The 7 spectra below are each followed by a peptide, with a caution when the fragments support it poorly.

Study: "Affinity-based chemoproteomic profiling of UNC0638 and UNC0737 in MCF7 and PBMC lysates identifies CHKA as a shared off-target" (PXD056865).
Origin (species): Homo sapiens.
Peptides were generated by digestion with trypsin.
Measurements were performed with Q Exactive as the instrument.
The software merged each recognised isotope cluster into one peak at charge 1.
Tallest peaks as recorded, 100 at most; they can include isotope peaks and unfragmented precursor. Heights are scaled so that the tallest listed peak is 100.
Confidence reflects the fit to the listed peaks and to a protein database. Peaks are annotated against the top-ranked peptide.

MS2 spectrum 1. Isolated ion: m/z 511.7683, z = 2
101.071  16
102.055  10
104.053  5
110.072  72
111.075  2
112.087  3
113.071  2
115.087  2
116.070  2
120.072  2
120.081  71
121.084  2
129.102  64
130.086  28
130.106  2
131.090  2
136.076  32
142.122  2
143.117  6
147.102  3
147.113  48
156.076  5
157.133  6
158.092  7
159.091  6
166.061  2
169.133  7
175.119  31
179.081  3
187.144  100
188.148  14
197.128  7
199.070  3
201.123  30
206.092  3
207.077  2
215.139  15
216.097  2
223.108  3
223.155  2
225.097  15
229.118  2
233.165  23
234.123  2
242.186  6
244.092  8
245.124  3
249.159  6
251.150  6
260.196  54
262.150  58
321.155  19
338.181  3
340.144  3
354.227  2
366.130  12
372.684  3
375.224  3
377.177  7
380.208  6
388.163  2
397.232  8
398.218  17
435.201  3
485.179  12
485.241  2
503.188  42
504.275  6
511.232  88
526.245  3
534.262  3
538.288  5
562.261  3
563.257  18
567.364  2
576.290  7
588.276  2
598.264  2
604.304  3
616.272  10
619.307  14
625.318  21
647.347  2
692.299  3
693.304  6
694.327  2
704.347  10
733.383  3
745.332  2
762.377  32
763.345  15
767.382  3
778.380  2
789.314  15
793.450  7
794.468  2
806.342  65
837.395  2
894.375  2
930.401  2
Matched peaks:
- y1, 147.113
- y2, 260.196
- y3, 375.224
- y4, 538.288
- y5, 625.318
- y6, 762.377
- b3, 398.218
- b6, 763.345
- y1-18, 129.102
- y1-17, 130.086
- y2-18, 242.186
- y6-18^2+, 372.684
- b3-18, 380.208
- b4-18^2+, 234.123
- b6-18, 745.332
- a2, 233.165
- internal LHS, 338.181
- internal SYD, 366.130
- internal HSY, 388.163
- internal HSYD, 503.188
- imm(H), 110.072
- imm(F), 120.081
- imm(Y), 136.076
- imm(H) isotope, 111.075
- imm(F) isotope, 121.084
- y1-18 isotope, 130.106
- y1-17 isotope, 131.090
Putative peptide: FLHSYDLK
How sure: 99%
Alternative assignments: none
Monoisotopic mass: 1021.5233 Da; Backbone bonds with an ion: 6 of 7; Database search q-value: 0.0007; Taxon: Homo sapiens

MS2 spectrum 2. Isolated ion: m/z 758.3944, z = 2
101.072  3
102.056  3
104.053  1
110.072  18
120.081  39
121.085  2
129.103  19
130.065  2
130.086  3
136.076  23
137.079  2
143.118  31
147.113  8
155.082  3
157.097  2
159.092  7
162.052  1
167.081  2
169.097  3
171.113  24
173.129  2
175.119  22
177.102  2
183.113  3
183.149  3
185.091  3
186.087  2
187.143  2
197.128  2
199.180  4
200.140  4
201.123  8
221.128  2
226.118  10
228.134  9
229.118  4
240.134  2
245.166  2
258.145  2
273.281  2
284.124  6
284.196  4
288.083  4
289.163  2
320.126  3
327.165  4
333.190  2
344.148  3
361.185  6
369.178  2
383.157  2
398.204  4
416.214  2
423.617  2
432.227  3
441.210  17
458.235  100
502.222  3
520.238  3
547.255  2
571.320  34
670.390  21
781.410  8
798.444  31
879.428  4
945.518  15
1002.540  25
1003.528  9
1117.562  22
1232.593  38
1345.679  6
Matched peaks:
- y1, 175.119
- y3, 361.185
- y4, 458.235
- y5, 571.320
- y6, 670.390
- y7, 798.444
- y8, 945.518
- y9, 1002.540
- y10, 1117.562
- y11, 1232.593
- y12, 1345.679
- b2, 171.113
- b3, 284.196
- y4-17, 441.210
- a2, 143.118
- internal PG, 155.082
- internal QV-28, 200.140
- internal LD-28, 201.123
- internal QV, 228.134
- internal LD, 229.118
- internal PGE, 284.124
- internal DDG, 288.083
- internal DGF, 320.126
- internal LDD, 344.148
- internal GFQV, 432.227
- imm(Q), 101.072
- imm(E), 102.056
- imm(F), 120.081
- imm(F) isotope, 121.085
Putative peptide: GLLDDGFQVLPGER
How sure: 99%
Alternative assignments: none
Monoisotopic mass: 1514.7729 Da; Backbone bonds with an ion: 11 of 13; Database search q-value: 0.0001; Taxon: Homo sapiens

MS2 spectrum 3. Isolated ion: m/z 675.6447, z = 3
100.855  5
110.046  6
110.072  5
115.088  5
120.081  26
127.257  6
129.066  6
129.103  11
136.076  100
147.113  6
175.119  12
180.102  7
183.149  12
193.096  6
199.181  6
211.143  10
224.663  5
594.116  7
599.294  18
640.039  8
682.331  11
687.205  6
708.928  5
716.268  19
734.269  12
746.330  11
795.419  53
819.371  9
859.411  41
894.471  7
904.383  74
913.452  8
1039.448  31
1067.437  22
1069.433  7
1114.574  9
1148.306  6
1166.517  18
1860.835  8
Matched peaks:
- y1, 175.119
- y4, 599.294
- y5, 746.330
- y6, 859.411
- b6, 734.269
- b8, 904.383
- b9, 1067.437
- b10, 1166.517
- y5-64, 682.331
- y6-64, 795.419
- y9-64, 1114.574
- b6-18, 716.268
- a9, 1039.448
- imm(F), 120.081
- imm(Y), 136.076
Putative peptide: RDDMESLGYVLM[Oxidation]YFNR
How sure: 90%
Alternative assignments: none
Monoisotopic mass: 2023.9132 Da; Backbone bonds with an ion: 7 of 15; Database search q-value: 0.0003; Taxon: Homo sapiens

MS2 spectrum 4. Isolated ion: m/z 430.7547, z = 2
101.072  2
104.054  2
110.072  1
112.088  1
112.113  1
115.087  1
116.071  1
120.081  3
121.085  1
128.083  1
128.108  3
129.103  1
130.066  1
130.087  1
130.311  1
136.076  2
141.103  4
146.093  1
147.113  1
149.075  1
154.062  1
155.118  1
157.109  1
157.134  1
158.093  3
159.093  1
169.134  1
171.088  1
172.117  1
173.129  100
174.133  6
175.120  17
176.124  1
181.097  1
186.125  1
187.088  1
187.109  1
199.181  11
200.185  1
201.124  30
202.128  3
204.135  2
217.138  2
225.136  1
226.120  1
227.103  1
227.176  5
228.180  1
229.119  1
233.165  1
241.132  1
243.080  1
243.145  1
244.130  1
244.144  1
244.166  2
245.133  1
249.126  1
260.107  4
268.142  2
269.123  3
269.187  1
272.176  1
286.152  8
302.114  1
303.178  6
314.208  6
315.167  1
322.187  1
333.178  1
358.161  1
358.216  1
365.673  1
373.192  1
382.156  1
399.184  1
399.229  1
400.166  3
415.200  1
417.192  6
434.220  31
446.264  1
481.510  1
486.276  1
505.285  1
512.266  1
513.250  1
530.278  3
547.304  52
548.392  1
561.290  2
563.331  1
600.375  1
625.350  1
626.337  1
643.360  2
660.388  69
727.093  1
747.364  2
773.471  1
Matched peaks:
- y1, 175.120
- y2, 303.178
- y3, 434.220
- y4, 547.304
- y5, 660.388
- y6, 773.471
- b2, 201.124
- b3, 314.208
- y1-18, 157.109
- y1-17, 158.093
- y2-17, 286.152
- y3-17, 417.192
- y4-17, 530.278
- y5-17, 643.360
- y5-17^2+, 322.187
- a2, 173.129
- internal LL-28, 199.181
- internal LM-28, 217.138
- internal LL, 227.176
- internal LM, 245.133
- internal MQ, 260.107
- internal LLM, 358.216
- internal LMQ, 373.192
- internal LLMQ, 486.276
- imm(Q), 101.072
- imm(M), 104.054
- imm(R-17), 112.088
- a2 isotope, 174.133
- y1 isotope, 176.124
- internal LL-28 isotope, 200.185
- b2 isotope, 202.128
- internal LL isotope, 228.180
Putative peptide: SLLLMQR
How sure: 99%
Alternative assignments: none
Monoisotopic mass: 859.4950 Da; Backbone bonds with an ion: 6 of 6; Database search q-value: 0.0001

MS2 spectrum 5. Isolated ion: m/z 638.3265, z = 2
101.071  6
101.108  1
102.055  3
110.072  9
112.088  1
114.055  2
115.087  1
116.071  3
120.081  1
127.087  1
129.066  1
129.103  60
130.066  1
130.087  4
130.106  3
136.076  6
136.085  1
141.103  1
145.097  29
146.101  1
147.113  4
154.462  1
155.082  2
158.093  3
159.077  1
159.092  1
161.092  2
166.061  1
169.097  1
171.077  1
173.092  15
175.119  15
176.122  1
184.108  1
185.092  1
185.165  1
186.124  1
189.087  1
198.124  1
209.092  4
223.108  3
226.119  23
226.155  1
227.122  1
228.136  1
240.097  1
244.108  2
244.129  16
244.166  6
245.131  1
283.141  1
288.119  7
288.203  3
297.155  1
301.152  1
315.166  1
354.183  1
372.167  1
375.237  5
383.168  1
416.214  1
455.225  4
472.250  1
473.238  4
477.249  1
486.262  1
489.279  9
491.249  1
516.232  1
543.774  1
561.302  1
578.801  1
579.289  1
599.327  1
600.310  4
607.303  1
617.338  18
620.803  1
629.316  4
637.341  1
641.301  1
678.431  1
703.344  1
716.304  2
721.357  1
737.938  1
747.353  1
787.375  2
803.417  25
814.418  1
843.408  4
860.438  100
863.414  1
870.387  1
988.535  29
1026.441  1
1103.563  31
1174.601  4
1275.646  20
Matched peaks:
- y1, 175.119
- y2, 288.203
- y3, 375.237
- y4, 489.279
- y5, 617.338
- y6, 803.417
- y7, 860.438
- y8, 988.535
- y9, 1103.563
- y10, 1174.601
- b2, 173.092
- b3, 288.119
- b4, 416.214
- b5, 473.238
- b7, 787.375
- y1-17, 158.093
- y4-17, 472.250
- y5-18, 599.327
- y5-17, 600.310
- y7-17, 843.408
- y8-17^2+, 486.262
- y9-17^2+, 543.774
- y10-18^2+, 578.801
- y10-17^2+, 579.289
- b2-18, 155.082
- b5-18, 455.225
- b6-18, 641.301
- a2, 145.097
- precursor-18^2+, 629.316
- precursor, 1275.646
- internal KG, 186.124
- internal GW, 244.108
- internal DK, 244.129
- internal DKG, 301.152
- internal ADK, 315.166
- internal GWQ, 372.167
- imm(Q), 101.071
- imm(K), 101.108
- imm(R-17), 112.088
- imm(W), 159.092
- a2 isotope, 146.101
- y1 isotope, 176.122
- internal DK isotope, 245.131
Putative peptide: TADKGWQNSIR
How sure: 99%
Alternative assignments: none
Monoisotopic mass: 1274.6367 Da; Backbone bonds with an ion: 10 of 10; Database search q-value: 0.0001

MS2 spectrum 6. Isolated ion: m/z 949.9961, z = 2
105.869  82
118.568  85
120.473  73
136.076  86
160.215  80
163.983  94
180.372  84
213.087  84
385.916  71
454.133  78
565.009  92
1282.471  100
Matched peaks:
- b2, 213.087
- imm(Y), 136.076
Putative peptide: [Gln->pyro-Glu]-QTSEPSYPDVILIAINR
How sure: 60%
Alternative assignments: none

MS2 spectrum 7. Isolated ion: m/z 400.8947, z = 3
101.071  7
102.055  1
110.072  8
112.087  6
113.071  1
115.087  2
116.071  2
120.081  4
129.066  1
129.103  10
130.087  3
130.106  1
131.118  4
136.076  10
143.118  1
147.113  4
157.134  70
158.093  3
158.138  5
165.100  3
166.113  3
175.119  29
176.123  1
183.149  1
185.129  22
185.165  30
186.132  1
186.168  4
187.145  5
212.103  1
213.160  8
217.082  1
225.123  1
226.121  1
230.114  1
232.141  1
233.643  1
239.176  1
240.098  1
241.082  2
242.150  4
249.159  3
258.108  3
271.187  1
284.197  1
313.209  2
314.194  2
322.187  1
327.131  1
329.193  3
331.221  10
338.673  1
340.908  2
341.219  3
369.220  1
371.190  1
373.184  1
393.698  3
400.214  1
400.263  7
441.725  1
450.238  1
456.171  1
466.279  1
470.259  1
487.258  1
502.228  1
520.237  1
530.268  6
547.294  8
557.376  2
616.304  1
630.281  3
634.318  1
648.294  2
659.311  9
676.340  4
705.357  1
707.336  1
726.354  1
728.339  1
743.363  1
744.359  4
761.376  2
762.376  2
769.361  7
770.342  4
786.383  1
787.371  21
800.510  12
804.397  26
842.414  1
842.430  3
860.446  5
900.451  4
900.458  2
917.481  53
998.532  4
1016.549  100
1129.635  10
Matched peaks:
- y1, 175.119
- y2, 331.221
- y2^2+, 166.113
- y4, 547.294
- y5, 676.340
- y5^2+, 338.673
- y6, 804.397
- y7, 917.481
- y8, 1016.549
- y9, 1129.635
- b2, 185.129
- b3, 284.197
- y1-17, 158.093
- y2-18, 313.209
- y2-17, 314.194
- y4-17, 530.268
- y5-17, 659.311
- y6-18, 786.383
- y6-17, 787.371
- y6-18^2+, 393.698
- y7-17, 900.451
- y7-18^2+, 450.238
- y8-18, 998.532
- a2, 157.134
- internal LV-28, 185.165
- internal LV, 213.160
- internal ES, 217.082
- internal QE-28, 230.114
- internal QE-18, 240.098
- internal IQ, 242.150
- internal QE, 258.108
- internal VIQ, 341.219
- internal IQE, 371.190
- internal SER, 373.184
- internal VIQE, 470.259
- internal ESER, 502.228
- imm(Q), 101.071
- imm(E), 102.055
- imm(R-17), 112.087
- a2 isotope, 158.138
- y1 isotope, 176.123
- b2 isotope, 186.132
- internal LV-28 isotope, 186.168
Putative peptide: ALVIQESERR
How sure: 99%
Alternative assignments: none
Monoisotopic mass: 1199.6622 Da; Backbone bonds with an ion: 8 of 9; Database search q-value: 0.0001; Taxon: Homo sapiens